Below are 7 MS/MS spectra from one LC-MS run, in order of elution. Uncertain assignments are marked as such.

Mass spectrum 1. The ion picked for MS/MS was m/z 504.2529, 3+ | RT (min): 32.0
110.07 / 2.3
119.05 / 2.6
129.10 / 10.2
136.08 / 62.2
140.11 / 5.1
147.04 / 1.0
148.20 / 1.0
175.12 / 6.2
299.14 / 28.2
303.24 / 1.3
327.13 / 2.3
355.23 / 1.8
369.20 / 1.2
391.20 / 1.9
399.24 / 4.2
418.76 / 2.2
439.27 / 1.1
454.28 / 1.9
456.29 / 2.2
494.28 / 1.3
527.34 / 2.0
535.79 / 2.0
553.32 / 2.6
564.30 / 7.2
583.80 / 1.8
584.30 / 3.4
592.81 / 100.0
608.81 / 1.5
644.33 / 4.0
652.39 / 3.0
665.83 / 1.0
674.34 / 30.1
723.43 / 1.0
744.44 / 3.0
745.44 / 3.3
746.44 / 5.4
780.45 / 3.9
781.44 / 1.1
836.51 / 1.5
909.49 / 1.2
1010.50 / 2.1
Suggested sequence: YYGGGSEGGRAPK[+56.0262]R, 90%
Error: +2.9 ppm
Explained intensity: 81%
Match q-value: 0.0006
Order not fixed by the main ion series: G5-E7, G8-R10, P12-K13
Matched peaks:
110.07 / 2.3 "none"
119.05 / 2.6 "none"
129.10 / 10.2 "none"
136.08 / 62.2 "Imm-Y"
140.11 / 5.1 "none"
147.04 / 1.0 "none"
148.20 / 1.0 "none"
175.12 / 6.2 "y1"
299.14 / 28.2 "a2"
303.24 / 1.3 "none"
327.13 / 2.3 "b2"
355.23 / 1.8 "none"
369.20 / 1.2 "none"
391.20 / 1.9 "none"
399.24 / 4.2 "y7++"
418.76 / 2.2 "none"
439.27 / 1.1 "y3-NH3"
454.28 / 1.9 "none"
456.29 / 2.2 "y3"
494.28 / 1.3 "none"
527.34 / 2.0 "y4"
535.79 / 2.0 "y10++"
553.32 / 2.6 "none"
564.30 / 7.2 "y11++"
583.80 / 1.8 "y12-H2O++"
584.30 / 3.4 "y12-NH3++"
592.81 / 100.0 "y12++"
608.81 / 1.5 "none"
644.33 / 4.0 "none"
652.39 / 3.0 "none"
665.83 / 1.0 "y13-NH3++"
674.34 / 30.1 "y13++"
723.43 / 1.0 "y6-NH3"
744.44 / 3.0 "none"
745.44 / 3.3 "none"
746.44 / 5.4 "none"
780.45 / 3.9 "y7-NH3"
781.44 / 1.1 "none"
836.51 / 1.5 "none"
909.49 / 1.2 "y8-NH3"
1010.50 / 2.1 "none"

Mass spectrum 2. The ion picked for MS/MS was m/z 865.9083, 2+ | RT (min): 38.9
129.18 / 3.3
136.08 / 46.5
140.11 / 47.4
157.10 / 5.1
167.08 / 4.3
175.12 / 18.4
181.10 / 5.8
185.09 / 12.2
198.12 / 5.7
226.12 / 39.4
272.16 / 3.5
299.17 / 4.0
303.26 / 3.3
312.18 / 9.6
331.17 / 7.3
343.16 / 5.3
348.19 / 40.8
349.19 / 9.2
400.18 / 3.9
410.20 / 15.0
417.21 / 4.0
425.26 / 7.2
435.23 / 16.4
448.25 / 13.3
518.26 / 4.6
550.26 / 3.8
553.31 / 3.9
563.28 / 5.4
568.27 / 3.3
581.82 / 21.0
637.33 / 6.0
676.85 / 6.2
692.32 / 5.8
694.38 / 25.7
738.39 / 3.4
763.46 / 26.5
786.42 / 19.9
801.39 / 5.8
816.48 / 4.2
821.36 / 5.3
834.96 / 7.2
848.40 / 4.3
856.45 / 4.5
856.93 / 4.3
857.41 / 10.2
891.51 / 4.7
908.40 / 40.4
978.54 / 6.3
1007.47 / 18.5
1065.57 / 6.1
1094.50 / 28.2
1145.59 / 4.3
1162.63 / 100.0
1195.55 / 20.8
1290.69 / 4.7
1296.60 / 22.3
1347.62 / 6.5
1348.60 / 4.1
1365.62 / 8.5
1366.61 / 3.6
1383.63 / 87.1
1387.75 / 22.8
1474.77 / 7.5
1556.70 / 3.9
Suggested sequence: YK[+56.0262]STTSVSEEDVSSR, 90%
Error: +0.8 ppm
Explained intensity: 44%
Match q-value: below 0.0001
Order not fixed by the main ion series: Y1-K2
Matched peaks:
129.18 / 3.3 "none"
136.08 / 46.5 "Imm-Y"
140.11 / 47.4 "none"
157.10 / 5.1 "none"
167.08 / 4.3 "none"
175.12 / 18.4 "y1"
181.10 / 5.8 "none"
185.09 / 12.2 "none"
198.12 / 5.7 "none"
226.12 / 39.4 "none"
272.16 / 3.5 "internal K[+56.0262]S"
299.17 / 4.0 "none"
303.26 / 3.3 "none"
312.18 / 9.6 "none"
331.17 / 7.3 "b2-NH3"
343.16 / 5.3 "none"
348.19 / 40.8 "b2"
349.19 / 9.2 "y3"
400.18 / 3.9 "none"
410.20 / 15.0 "none"
417.21 / 4.0 "b3-H2O"
425.26 / 7.2 "none"
435.23 / 16.4 "b3"
448.25 / 13.3 "y4"
518.26 / 4.6 "b4-H2O"
550.26 / 3.8 "none"
553.31 / 3.9 "none"
563.28 / 5.4 "y5"
568.27 / 3.3 "none"
581.82 / 21.0 "none"
637.33 / 6.0 "none"
676.85 / 6.2 "none"
692.32 / 5.8 "y6"
694.38 / 25.7 "none"
738.39 / 3.4 "none"
763.46 / 26.5 "none"
786.42 / 19.9 "none"
801.39 / 5.8 "none"
816.48 / 4.2 "none"
821.36 / 5.3 "y7"
834.96 / 7.2 "none"
848.40 / 4.3 "none"
856.45 / 4.5 "none"
856.93 / 4.3 "none"
857.41 / 10.2 "none"
891.51 / 4.7 "none"
908.40 / 40.4 "y8"
978.54 / 6.3 "none"
1007.47 / 18.5 "y9"
1065.57 / 6.1 "none"
1094.50 / 28.2 "y10"
1145.59 / 4.3 "none"
1162.63 / 100.0 "none"
1195.55 / 20.8 "y11"
1290.69 / 4.7 "none"
1296.60 / 22.3 "y12"
1347.62 / 6.5 "none"
1348.60 / 4.1 "none"
1365.62 / 8.5 "none"
1366.61 / 3.6 "y13-NH3"
1383.63 / 87.1 "y13"
1387.75 / 22.8 "none"
1474.77 / 7.5 "none"
1556.70 / 3.9 "b14"

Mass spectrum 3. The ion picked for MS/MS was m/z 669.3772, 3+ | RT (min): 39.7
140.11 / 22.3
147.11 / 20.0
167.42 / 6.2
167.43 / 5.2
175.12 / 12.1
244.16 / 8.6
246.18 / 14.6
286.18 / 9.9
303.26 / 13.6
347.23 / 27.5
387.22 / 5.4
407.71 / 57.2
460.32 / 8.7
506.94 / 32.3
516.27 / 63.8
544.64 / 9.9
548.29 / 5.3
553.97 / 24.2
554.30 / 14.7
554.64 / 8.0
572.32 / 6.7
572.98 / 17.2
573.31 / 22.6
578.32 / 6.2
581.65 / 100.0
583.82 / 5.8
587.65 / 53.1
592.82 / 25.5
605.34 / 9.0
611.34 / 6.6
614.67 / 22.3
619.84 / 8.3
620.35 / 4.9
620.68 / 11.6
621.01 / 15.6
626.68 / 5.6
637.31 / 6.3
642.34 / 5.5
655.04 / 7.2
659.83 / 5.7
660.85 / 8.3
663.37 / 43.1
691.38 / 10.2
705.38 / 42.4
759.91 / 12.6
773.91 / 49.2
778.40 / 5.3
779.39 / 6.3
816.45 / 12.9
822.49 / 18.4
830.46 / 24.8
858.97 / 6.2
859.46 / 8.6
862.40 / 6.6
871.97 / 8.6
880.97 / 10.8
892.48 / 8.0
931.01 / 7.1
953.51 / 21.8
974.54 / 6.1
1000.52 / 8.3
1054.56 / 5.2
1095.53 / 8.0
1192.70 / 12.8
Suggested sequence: RAVSREDSVK[+56.0262]PGAHLTVK, 40% / something else, 60%
Matched peaks:
140.11 / 22.3 "none"
147.11 / 20.0 "y1"
167.42 / 6.2 "none"
167.43 / 5.2 "none"
175.12 / 12.1 "none"
244.16 / 8.6 "none"
246.18 / 14.6 "y2"
286.18 / 9.9 "none"
303.26 / 13.6 "none"
347.23 / 27.5 "y3"
387.22 / 5.4 "none"
407.71 / 57.2 "b7++"
460.32 / 8.7 "y4"
506.94 / 32.3 "none"
516.27 / 63.8 "none"
544.64 / 9.9 "none"
548.29 / 5.3 "none"
553.97 / 24.2 "none"
554.30 / 14.7 "none"
554.64 / 8.0 "none"
572.32 / 6.7 "none"
572.98 / 17.2 "none"
573.31 / 22.6 "none"
578.32 / 6.2 "none"
581.65 / 100.0 "none"
583.82 / 5.8 "b10-H2O++"
587.65 / 53.1 "none"
592.82 / 25.5 "b10++"
605.34 / 9.0 "none"
611.34 / 6.6 "none"
614.67 / 22.3 "none"
619.84 / 8.3 "none"
620.35 / 4.9 "none"
620.68 / 11.6 "none"
621.01 / 15.6 "none"
626.68 / 5.6 "none"
637.31 / 6.3 "none"
642.34 / 5.5 "none"
655.04 / 7.2 "none"
659.83 / 5.7 "none"
660.85 / 8.3 "b12-H2O++"
663.37 / 43.1 "precursor-H2O+++"
691.38 / 10.2 "none"
705.38 / 42.4 "b13++"
759.91 / 12.6 "none"
773.91 / 49.2 "b14++"
778.40 / 5.3 "none"
779.39 / 6.3 "none"
816.45 / 12.9 "none"
822.49 / 18.4 "y8"
830.46 / 24.8 "b15++"
858.97 / 6.2 "none"
859.46 / 8.6 "none"
862.40 / 6.6 "none"
871.97 / 8.6 "b16-H2O++"
880.97 / 10.8 "b16++"
892.48 / 8.0 "none"
931.01 / 7.1 "none"
953.51 / 21.8 "none"
974.54 / 6.1 "none"
1000.52 / 8.3 "b9"
1054.56 / 5.2 "none"
1095.53 / 8.0 "none"
1192.70 / 12.8 "y11"

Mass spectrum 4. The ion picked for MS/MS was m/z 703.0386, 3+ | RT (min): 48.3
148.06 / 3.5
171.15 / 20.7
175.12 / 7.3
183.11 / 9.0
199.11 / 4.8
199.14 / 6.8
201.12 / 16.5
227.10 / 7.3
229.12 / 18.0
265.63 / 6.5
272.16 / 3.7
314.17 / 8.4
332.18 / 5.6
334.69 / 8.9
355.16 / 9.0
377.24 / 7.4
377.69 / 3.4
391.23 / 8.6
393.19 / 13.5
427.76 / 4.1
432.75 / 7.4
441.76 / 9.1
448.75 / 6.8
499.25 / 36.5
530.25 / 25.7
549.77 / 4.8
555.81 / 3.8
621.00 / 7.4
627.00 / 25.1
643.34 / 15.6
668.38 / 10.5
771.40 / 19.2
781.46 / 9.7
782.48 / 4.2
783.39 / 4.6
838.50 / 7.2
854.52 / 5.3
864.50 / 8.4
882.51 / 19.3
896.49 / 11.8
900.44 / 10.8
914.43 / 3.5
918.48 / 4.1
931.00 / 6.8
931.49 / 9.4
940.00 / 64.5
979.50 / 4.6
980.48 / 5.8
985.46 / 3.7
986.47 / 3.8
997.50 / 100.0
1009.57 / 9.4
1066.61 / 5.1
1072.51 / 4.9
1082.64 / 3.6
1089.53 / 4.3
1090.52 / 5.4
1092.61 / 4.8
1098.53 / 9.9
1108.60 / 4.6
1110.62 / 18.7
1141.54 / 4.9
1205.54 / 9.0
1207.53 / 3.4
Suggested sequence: IDPTREK[+56.0262]LTPEQLHSMR, 85% / something else, 15%
Error: +2.3 ppm
Explained intensity: 69%
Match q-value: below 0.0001
Order not fixed by the main ion series: I1-D2, P3-K7, S15-M16
Matched peaks:
148.06 / 3.5 "none"
171.15 / 20.7 "none"
175.12 / 7.3 "y1"
183.11 / 9.0 "none"
199.11 / 4.8 "internal PT"
199.14 / 6.8 "none"
201.12 / 16.5 "a2"
227.10 / 7.3 "internal PE"
229.12 / 18.0 "b2"
265.63 / 6.5 "y4++"
272.16 / 3.7 "none"
314.17 / 8.4 "internal EK[+56.0262]"
332.18 / 5.6 "none"
334.69 / 8.9 "none"
355.16 / 9.0 "internal PEQ"
377.24 / 7.4 "none"
377.69 / 3.4 "y6-NH3++"
391.23 / 8.6 "none"
393.19 / 13.5 "y3"
427.76 / 4.1 "none"
432.75 / 7.4 "none"
441.76 / 9.1 "none"
448.75 / 6.8 "b7++"
499.25 / 36.5 "y8++"
530.25 / 25.7 "y4"
549.77 / 4.8 "y9++"
555.81 / 3.8 "b9++"
621.00 / 7.4 "none"
627.00 / 25.1 "y15+++"
643.34 / 15.6 "y5"
668.38 / 10.5 "internal PTREK[+56.0262]"
771.40 / 19.2 "y6"
781.46 / 9.7 "internal PTREK[+56.0262]L"
782.48 / 4.2 "none"
783.39 / 4.6 "none"
838.50 / 7.2 "none"
854.52 / 5.3 "none"
864.50 / 8.4 "none"
882.51 / 19.3 "none"
896.49 / 11.8 "b7"
900.44 / 10.8 "y7"
914.43 / 3.5 "none"
918.48 / 4.1 "none"
931.00 / 6.8 "y15-H2O++"
931.49 / 9.4 "y15-NH3++"
940.00 / 64.5 "y15++"
979.50 / 4.6 "none"
980.48 / 5.8 "none"
985.46 / 3.7 "none"
986.47 / 3.8 "none"
997.50 / 100.0 "y8"
1009.57 / 9.4 "b8"
1066.61 / 5.1 "none"
1072.51 / 4.9 "none"
1082.64 / 3.6 "none"
1089.53 / 4.3 "none"
1090.52 / 5.4 "none"
1092.61 / 4.8 "b9-H2O"
1098.53 / 9.9 "y9"
1108.60 / 4.6 "none"
1110.62 / 18.7 "b9"
1141.54 / 4.9 "none"
1205.54 / 9.0 "none"
1207.53 / 3.4 "none"

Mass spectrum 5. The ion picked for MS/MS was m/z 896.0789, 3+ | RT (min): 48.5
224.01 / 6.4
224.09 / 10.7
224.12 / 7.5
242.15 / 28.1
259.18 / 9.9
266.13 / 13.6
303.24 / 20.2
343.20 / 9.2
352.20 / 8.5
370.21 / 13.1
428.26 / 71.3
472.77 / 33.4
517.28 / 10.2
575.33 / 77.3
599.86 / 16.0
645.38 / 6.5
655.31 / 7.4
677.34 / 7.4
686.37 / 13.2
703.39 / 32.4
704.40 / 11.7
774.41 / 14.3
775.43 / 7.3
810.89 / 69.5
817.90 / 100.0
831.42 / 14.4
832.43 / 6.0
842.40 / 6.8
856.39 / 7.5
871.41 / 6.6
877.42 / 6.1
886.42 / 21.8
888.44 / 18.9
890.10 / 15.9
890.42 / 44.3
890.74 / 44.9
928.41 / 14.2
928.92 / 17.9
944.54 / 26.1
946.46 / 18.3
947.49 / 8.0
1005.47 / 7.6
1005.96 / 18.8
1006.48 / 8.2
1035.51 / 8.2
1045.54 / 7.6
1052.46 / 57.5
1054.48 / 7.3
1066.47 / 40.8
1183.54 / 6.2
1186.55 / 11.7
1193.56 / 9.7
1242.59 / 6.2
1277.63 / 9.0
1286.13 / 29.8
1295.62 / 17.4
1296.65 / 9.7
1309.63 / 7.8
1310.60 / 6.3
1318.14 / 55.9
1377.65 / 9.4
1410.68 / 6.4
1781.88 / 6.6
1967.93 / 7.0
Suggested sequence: SGRGGNFGFGDSR[+14.0157]GGGGNFGPGPGSNFR, 30% / something else, 70%
Matched peaks:
224.01 / 6.4 "none"
224.09 / 10.7 "none"
224.12 / 7.5 "none"
242.15 / 28.1 "none"
259.18 / 9.9 "none"
266.13 / 13.6 "none"
303.24 / 20.2 "none"
343.20 / 9.2 "none"
352.20 / 8.5 "none"
370.21 / 13.1 "none"
428.26 / 71.3 "none"
472.77 / 33.4 "none"
517.28 / 10.2 "none"
575.33 / 77.3 "none"
599.86 / 16.0 "none"
645.38 / 6.5 "none"
655.31 / 7.4 "b13++"
677.34 / 7.4 "y6"
686.37 / 13.2 "none"
703.39 / 32.4 "none"
704.40 / 11.7 "none"
774.41 / 14.3 "none"
775.43 / 7.3 "none"
810.89 / 69.5 "none"
817.90 / 100.0 "y17++"
831.42 / 14.4 "y8"
832.43 / 6.0 "none"
842.40 / 6.8 "none"
856.39 / 7.5 "none"
871.41 / 6.6 "y9-NH3"
877.42 / 6.1 "none"
886.42 / 21.8 "none"
888.44 / 18.9 "y9"
890.10 / 15.9 "precursor-H2O+++"
890.42 / 44.3 "precursor-NH3+++"
890.74 / 44.9 "none"
928.41 / 14.2 "b20++"
928.92 / 17.9 "none"
944.54 / 26.1 "none"
946.46 / 18.3 "none"
947.49 / 8.0 "none"
1005.47 / 7.6 "b22++"
1005.96 / 18.8 "y21++"
1006.48 / 8.2 "none"
1035.51 / 8.2 "y10"
1045.54 / 7.6 "none"
1052.46 / 57.5 "b11"
1054.48 / 7.3 "none"
1066.47 / 40.8 "none"
1183.54 / 6.2 "none"
1186.55 / 11.7 "none"
1193.56 / 9.7 "y25++"
1242.59 / 6.2 "none"
1277.63 / 9.0 "none"
1286.13 / 29.8 "none"
1295.62 / 17.4 "none"
1296.65 / 9.7 "none"
1309.63 / 7.8 "b13"
1310.60 / 6.3 "none"
1318.14 / 55.9 "none"
1377.65 / 9.4 "y15"
1410.68 / 6.4 "none"
1781.88 / 6.6 "none"
1967.93 / 7.0 "none"

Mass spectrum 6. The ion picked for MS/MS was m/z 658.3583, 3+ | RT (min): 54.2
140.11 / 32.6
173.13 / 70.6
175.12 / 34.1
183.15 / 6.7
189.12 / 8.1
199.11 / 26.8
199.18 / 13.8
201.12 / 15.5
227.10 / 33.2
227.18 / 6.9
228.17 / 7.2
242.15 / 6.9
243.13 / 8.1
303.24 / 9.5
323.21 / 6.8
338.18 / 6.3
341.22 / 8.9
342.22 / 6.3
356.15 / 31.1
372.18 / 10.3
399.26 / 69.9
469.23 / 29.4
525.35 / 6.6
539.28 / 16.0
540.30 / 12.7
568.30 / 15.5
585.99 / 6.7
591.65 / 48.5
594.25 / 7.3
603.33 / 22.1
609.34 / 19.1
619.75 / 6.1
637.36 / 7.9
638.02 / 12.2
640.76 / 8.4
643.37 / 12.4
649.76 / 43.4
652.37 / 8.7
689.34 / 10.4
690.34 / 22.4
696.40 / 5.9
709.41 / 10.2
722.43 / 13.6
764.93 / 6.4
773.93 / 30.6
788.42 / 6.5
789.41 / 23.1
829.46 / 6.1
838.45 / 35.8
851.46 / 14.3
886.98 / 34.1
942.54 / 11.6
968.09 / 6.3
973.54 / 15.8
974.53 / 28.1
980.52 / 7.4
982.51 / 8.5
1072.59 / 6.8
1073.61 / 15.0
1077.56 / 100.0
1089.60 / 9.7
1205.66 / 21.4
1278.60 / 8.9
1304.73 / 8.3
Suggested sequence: TVPEELVKPEELSK[+56.0262]YR, 85% / something else, 15%
Error: +0.7 ppm
Explained intensity: 58%
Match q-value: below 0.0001
Order not fixed by the main ion series: T1-V2, S13-K14
Matched peaks:
140.11 / 32.6 "none"
173.13 / 70.6 "a2"
175.12 / 34.1 "y1"
183.15 / 6.7 "none"
189.12 / 8.1 "none"
199.11 / 26.8 "internal PE-CO"
199.18 / 13.8 "none"
201.12 / 15.5 "b2"
227.10 / 33.2 "internal PE"
227.18 / 6.9 "none"
228.17 / 7.2 "internal VK"
242.15 / 6.9 "none"
243.13 / 8.1 "internal EL"
303.24 / 9.5 "none"
323.21 / 6.8 "none"
338.18 / 6.3 "y2"
341.22 / 8.9 "none"
342.22 / 6.3 "none"
356.15 / 31.1 "internal PEE"
372.18 / 10.3 "internal EEL"
399.26 / 69.9 "none"
469.23 / 29.4 "internal PEEL"
525.35 / 6.6 "none"
539.28 / 16.0 "y8++"
540.30 / 12.7 "none"
568.30 / 15.5 "internal PEELV"
585.99 / 6.7 "none"
591.65 / 48.5 "y14+++"
594.25 / 7.3 "none"
603.33 / 22.1 "y9++"
609.34 / 19.1 "y4"
619.75 / 6.1 "none"
637.36 / 7.9 "none"
638.02 / 12.2 "none"
640.76 / 8.4 "none"
643.37 / 12.4 "none"
649.76 / 43.4 "none"
652.37 / 8.7 "none"
689.34 / 10.4 "none"
690.34 / 22.4 "none"
696.40 / 5.9 "none"
709.41 / 10.2 "y11++"
722.43 / 13.6 "y5"
764.93 / 6.4 "y12-H2O++"
773.93 / 30.6 "y12++"
788.42 / 6.5 "none"
789.41 / 23.1 "none"
829.46 / 6.1 "none"
838.45 / 35.8 "y13++"
851.46 / 14.3 "y6"
886.98 / 34.1 "y14++"
942.54 / 11.6 "none"
968.09 / 6.3 "none"
973.54 / 15.8 "none"
974.53 / 28.1 "none"
980.52 / 7.4 "y7"
982.51 / 8.5 "none"
1072.59 / 6.8 "none"
1073.61 / 15.0 "none"
1077.56 / 100.0 "y8"
1089.60 / 9.7 "none"
1205.66 / 21.4 "y9"
1278.60 / 8.9 "none"
1304.73 / 8.3 "y10"

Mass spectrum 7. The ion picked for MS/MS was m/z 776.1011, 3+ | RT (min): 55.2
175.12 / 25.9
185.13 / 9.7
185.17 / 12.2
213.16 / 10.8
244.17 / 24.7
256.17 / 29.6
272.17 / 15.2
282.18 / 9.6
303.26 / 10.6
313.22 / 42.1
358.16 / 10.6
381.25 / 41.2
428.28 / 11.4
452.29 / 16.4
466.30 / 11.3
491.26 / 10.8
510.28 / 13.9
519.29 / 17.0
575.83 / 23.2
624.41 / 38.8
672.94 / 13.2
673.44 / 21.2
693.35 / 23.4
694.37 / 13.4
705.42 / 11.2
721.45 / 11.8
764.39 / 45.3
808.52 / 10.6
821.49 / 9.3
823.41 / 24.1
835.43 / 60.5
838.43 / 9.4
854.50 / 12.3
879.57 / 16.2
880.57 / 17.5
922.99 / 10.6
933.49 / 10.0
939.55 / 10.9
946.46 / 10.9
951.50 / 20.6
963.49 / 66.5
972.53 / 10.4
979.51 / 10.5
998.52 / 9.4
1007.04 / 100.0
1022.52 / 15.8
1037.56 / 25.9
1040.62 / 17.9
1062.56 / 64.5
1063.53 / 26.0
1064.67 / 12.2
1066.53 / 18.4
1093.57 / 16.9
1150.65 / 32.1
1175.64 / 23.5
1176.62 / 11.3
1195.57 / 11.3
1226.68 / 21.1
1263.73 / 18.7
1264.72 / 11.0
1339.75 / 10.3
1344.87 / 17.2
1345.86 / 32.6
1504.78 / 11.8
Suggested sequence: K[+56.0262]KPAGPSVSELIVQAASSSKER as its M+1 isotope, 70% / something else, 30%
Matched peaks:
175.12 / 25.9 "y1"
185.13 / 9.7 "none"
185.17 / 12.2 "internal IV-CO"
213.16 / 10.8 "internal IV"
244.17 / 24.7 "none"
256.17 / 29.6 "none"
272.17 / 15.2 "none"
282.18 / 9.6 "none"
303.26 / 10.6 "none"
313.22 / 42.1 "b2"
358.16 / 10.6 "none"
381.25 / 41.2 "none"
428.28 / 11.4 "none"
452.29 / 16.4 "none"
466.30 / 11.3 "none"
491.26 / 10.8 "none"
510.28 / 13.9 "b10-H2O++"
519.29 / 17.0 "y4"
575.83 / 23.2 "b11++"
624.41 / 38.8 "none"
672.94 / 13.2 "none"
673.44 / 21.2 "none"
693.35 / 23.4 "y6"
694.37 / 13.4 "none"
705.42 / 11.2 "none"
721.45 / 11.8 "none"
764.39 / 45.3 "y7"
808.52 / 10.6 "none"
821.49 / 9.3 "b8"
823.41 / 24.1 "none"
835.43 / 60.5 "y8"
838.43 / 9.4 "none"
854.50 / 12.3 "none"
879.57 / 16.2 "none"
880.57 / 17.5 "none"
922.99 / 10.6 "y18++"
933.49 / 10.0 "none"
939.55 / 10.9 "none"
946.46 / 10.9 "y9-NH3"
951.50 / 20.6 "none"
963.49 / 66.5 "y9"
972.53 / 10.4 "none"
979.51 / 10.5 "none"
998.52 / 9.4 "y20-NH3++"
1007.04 / 100.0 "y20++"
1022.52 / 15.8 "none"
1037.56 / 25.9 "b10"
1040.62 / 17.9 "none"
1062.56 / 64.5 "y10"
1063.53 / 26.0 "none"
1064.67 / 12.2 "none"
1066.53 / 18.4 "none"
1093.57 / 16.9 "none"
1150.65 / 32.1 "b11"
1175.64 / 23.5 "y11"
1176.62 / 11.3 "none"
1195.57 / 11.3 "none"
1226.68 / 21.1 "none"
1263.73 / 18.7 "b12"
1264.72 / 11.0 "none"
1339.75 / 10.3 "none"
1344.87 / 17.2 "none"
1345.86 / 32.6 "none"
1504.78 / 11.8 "none"

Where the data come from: This one is from Homo sapiens. Sample conditions: strain: U2OS; material: cells (histone gel bands from total extract). Protein cleavage by trypsin. Acquired on Q Exactive HF with HCD.